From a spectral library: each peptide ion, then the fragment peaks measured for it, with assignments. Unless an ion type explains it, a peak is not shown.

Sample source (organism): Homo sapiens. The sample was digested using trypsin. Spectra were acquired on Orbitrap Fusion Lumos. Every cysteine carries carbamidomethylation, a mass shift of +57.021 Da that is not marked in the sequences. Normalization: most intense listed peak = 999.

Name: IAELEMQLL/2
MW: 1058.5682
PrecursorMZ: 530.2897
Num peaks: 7
104.052 247 immonium M
132.102 999 y1
245.184 438 y2
314.172 554 b3
556.300 556 b5
687.349 424 b6
815.399 437 b7
Assignment confidence: 99%

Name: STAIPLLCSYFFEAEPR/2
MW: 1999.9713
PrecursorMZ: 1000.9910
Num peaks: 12
171.076 141 b2-H2O
175.121 92 y1
183.150 138 internal IP-CO
211.144 98 internal IP
242.113 621 b3-H2O
260.124 188 b3
272.172 93 y2
895.436 117 y7
1145.524 109 y9
1305.546 298 y10
1418.635 235 y11
1628.775 999 y13
Assignment confidence: 99%

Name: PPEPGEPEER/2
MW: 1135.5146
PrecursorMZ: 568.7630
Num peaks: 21
155.081 42 internal PG
175.118 196 y1
187.070 62 internal GE
195.111 92 b2
199.106 209 internal PE-CO
227.101 273 internal PE
284.123 78 internal EPG
296.159 89 a3
304.160 270 y2
324.154 222 b3
407.189 331 y7²⁺
510.220 44 internal PEPGE
520.237 131 y9²⁺
530.256 295 y4
607.269 86 b6
716.319 72 y6
813.373 999 y7
833.369 87 b8
924.399 66 y8-H2O
942.413 158 y8
1039.465 340 y9
Assignment confidence: 99%